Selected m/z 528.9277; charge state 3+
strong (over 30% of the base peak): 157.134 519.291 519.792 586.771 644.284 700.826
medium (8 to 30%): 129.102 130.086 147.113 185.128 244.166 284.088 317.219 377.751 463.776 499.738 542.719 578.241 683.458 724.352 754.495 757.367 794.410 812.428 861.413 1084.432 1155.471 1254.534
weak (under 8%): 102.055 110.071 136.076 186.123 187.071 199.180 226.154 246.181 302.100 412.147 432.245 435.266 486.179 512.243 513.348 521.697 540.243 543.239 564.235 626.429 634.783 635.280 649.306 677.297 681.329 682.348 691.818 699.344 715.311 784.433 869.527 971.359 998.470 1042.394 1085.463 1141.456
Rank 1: ALLDSSHHYEDAVK
Estimated probability: 99%
Mods: none
Calculated mass: 1583.7580 Da
Precursor error: +2.1 ppm
Bond coverage: 10 of 13
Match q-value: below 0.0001
From protein: Dihydrolipoyl dehydrogenase (Celly_3023, F0RCV8)
Taxon: Cellulophaga lytica
Order not shown by the fragments: Y9-E10
Marked peaks:
- E immonium, 102.055
- H immonium, 110.071
- y1-H2O+, 129.102
- y1-NH3+, 130.086
- Y immonium, 136.076
- y1+, 147.113
- a2+, 157.134
- b2+, 185.128
- y2+, 246.181
- y3+, 317.219
- y4+, 432.245
- y8++, 499.738
- y10++, 586.771
- b11++, 634.783
- y11-H2O++, 635.280
- y11++, 644.284
- y12-H2O++, 691.818
- y12++, 700.826
- y13++, 757.367
- b8+, 861.413
- y8+, 998.470
Looks chimeric with: EGDAGIRLPK [z=2] - b2+ 187.071, y2+ 244.166, b3+ 302.100, y4+ 513.348, b6+ 543.239, y6+ 683.458, b7+ 699.344, y7+ 754.495, b8+ 812.428

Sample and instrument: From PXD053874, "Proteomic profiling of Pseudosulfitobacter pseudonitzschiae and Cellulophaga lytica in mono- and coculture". Species in the dataset: Cellulophaga lytica and Pseudosulfitobacter pseudonitzschiae. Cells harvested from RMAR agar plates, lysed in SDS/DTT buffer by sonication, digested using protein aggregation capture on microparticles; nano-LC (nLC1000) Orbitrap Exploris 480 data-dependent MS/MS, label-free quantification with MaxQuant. Conditions of this sample: material: cells from agar colonies; medium: RMAR agar (1.2% agar). Proteolysis was carried out with trypsin. Note that the data were acquired on Orbitrap Exploris 480 with HCD fragmentation.